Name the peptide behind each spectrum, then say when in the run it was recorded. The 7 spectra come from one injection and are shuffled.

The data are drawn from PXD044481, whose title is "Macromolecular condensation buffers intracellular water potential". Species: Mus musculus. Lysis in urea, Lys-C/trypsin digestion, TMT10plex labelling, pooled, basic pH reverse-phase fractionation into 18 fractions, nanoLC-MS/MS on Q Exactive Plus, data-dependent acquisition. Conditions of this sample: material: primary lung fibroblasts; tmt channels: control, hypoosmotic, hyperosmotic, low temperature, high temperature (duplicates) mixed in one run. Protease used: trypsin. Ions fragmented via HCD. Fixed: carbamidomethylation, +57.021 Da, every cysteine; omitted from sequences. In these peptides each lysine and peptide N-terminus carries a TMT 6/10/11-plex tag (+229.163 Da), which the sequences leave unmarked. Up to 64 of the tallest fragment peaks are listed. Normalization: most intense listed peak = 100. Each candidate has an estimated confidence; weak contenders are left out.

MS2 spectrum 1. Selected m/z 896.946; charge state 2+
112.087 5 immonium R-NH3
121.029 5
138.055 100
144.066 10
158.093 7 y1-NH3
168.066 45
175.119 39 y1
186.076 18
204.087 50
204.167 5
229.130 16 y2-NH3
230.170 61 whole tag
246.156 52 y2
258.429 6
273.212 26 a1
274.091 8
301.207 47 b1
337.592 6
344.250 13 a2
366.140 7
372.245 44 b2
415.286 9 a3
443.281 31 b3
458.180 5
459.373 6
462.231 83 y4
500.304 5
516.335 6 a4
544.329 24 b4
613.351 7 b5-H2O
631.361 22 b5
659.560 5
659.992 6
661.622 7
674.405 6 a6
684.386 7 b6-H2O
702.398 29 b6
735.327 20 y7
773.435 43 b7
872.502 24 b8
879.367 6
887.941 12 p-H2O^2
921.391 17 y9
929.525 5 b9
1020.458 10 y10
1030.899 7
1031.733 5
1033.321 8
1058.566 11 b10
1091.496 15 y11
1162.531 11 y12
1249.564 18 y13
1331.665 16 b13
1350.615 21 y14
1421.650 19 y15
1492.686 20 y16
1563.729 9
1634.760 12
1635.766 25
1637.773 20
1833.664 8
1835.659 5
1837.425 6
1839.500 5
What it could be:
1. AAATSAAVGESADSEAR 0.99
Eluted at 47.7 min

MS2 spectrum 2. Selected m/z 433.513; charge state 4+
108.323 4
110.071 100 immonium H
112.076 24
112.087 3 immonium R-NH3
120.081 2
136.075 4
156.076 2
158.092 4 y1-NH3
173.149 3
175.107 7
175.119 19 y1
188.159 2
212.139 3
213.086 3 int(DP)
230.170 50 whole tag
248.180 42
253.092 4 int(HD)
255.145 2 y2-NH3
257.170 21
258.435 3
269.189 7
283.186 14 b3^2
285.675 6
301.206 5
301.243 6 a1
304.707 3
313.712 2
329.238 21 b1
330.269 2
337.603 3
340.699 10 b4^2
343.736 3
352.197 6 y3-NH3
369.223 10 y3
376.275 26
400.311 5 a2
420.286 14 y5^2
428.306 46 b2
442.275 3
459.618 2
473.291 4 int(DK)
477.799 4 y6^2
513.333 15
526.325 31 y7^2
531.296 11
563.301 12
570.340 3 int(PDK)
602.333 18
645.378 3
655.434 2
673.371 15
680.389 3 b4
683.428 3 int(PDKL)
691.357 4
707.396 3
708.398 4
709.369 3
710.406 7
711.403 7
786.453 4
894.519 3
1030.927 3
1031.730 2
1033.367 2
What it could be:
1. VVHDPDKLPPR 0.99
Eluted at 60.5 min

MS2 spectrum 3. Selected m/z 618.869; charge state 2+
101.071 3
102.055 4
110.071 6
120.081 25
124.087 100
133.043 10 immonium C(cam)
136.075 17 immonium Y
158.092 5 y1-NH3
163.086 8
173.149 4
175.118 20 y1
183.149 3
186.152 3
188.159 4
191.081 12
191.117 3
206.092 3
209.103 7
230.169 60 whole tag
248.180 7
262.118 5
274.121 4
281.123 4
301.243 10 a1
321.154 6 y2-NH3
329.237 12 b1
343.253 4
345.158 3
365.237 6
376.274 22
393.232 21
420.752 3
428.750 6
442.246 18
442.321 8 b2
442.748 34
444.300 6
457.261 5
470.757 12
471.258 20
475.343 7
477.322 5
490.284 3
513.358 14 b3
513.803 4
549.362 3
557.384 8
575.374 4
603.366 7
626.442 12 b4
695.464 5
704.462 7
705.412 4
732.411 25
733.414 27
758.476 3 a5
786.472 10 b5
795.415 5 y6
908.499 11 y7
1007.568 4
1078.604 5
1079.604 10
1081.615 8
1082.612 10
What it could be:
1. VIALCLYR 0.99
Eluted at 122.7 min

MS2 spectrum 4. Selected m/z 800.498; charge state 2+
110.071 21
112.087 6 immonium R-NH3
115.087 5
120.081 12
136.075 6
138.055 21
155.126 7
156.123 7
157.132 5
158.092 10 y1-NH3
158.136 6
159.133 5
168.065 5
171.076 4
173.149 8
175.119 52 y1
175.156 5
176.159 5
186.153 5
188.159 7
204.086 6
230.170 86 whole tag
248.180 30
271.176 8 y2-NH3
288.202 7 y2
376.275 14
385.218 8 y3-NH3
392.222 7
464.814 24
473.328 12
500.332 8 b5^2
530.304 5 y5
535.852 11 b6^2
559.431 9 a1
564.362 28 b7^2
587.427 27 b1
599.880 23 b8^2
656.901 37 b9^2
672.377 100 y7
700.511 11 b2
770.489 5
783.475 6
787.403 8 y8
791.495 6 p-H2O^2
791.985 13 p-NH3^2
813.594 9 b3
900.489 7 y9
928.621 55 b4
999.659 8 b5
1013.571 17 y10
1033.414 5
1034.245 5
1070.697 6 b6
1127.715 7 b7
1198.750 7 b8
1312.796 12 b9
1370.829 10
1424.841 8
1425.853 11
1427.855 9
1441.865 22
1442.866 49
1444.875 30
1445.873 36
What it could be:
1. KLLDAAGANLR 0.99
Eluted at 93.8 min

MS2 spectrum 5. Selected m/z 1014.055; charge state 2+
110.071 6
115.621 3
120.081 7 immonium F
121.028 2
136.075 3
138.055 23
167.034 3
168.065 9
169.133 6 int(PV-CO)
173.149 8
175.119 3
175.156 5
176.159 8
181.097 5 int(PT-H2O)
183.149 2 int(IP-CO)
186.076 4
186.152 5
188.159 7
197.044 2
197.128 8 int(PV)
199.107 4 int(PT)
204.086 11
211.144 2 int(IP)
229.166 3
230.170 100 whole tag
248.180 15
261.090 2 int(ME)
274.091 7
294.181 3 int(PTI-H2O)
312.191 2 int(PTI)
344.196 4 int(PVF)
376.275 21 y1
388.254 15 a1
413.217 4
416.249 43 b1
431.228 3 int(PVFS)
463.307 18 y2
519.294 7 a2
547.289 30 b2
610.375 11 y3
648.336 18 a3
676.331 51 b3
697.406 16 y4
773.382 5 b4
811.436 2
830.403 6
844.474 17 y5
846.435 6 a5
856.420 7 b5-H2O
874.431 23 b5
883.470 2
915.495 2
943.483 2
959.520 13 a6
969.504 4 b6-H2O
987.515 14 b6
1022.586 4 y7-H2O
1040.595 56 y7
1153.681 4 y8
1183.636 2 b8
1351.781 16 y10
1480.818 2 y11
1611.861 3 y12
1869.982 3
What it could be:
1. WMEPTIPVFSFSK 0.99
Eluted at 146.6 min

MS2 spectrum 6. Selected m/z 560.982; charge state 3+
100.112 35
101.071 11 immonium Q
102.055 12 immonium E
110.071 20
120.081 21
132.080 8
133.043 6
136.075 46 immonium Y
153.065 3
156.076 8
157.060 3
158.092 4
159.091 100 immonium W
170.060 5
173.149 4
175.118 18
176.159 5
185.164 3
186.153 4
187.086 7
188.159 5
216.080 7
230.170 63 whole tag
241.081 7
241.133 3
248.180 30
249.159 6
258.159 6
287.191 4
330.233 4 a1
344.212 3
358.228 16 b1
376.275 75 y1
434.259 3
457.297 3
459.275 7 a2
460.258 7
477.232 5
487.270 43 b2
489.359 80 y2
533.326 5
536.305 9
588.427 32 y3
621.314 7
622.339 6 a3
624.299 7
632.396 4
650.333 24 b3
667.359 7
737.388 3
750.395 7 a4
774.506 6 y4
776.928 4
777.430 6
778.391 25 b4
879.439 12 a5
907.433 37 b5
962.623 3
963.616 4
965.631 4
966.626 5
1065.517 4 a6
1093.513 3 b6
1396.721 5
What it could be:
1. QEYQEWVIK 0.99
Eluted at 110.8 min

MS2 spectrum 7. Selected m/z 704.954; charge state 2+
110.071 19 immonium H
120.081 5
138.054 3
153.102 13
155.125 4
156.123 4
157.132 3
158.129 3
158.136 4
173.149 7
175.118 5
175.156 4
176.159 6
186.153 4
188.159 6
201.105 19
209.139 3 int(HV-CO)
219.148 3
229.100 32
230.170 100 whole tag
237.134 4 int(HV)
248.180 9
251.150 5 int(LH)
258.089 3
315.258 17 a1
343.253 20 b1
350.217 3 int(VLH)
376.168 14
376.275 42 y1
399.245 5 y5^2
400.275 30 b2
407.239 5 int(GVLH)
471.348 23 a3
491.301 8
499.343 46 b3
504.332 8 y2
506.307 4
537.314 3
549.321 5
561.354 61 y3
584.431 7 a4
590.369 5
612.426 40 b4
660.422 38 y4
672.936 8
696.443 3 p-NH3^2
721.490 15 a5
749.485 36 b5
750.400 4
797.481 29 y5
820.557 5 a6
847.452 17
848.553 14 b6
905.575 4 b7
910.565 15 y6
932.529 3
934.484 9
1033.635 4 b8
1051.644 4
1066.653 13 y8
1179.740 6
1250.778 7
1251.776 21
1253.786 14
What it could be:
1. LGVLHVGQK 0.99
Eluted at 86.7 min